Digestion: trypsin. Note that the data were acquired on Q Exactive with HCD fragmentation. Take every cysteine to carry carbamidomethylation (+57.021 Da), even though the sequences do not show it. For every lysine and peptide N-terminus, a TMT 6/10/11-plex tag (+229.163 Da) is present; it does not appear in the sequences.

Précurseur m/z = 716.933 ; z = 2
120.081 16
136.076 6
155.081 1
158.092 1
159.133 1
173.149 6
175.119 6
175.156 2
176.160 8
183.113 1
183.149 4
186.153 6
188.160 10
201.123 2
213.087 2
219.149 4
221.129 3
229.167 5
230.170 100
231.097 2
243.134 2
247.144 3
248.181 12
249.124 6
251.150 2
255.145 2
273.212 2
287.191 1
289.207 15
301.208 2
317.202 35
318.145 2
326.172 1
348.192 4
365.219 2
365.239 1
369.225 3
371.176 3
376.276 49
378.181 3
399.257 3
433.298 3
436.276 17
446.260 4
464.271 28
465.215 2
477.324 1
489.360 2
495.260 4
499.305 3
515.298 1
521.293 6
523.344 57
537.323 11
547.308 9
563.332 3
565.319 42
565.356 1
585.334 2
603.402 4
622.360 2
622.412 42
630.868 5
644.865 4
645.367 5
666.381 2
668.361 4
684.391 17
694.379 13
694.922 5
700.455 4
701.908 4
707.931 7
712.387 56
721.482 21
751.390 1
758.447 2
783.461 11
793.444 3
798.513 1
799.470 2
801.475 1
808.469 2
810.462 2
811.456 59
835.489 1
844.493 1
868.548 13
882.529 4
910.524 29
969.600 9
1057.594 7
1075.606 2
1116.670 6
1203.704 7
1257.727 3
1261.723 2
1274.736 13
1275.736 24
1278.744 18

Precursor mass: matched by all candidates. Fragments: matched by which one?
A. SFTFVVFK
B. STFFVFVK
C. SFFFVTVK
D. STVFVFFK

Choose A, SFTFVVFK. In terms of matched b and y ions, the counts are 14 for A, 10 for B, 6 for C and 6 for D.

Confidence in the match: confident, 99%
Ions assigned:
376.276,y1
523.344,y2
622.412,y3
721.482,y4
868.548,y5
969.600,y6
1116.670,y7
317.202,b1
464.271,b2
565.319,b3
712.387,b4
811.456,b5
910.524,b6
1057.594,b7
446.260,b2-H2O
547.308,b3-H2O
694.379,b4-H2O
793.444,b5-H2O
289.207,a1
436.276,a2
537.323,a3
684.391,a4
783.461,a5
882.529,a6
707.931,prec-H2O 2+
219.149,FV-CO internal
221.129,FT-CO internal
247.144,FV internal
249.124,FT internal
348.192,TFV internal
495.260,FTFV internal
120.081,immonium F
230.170,cleaved tag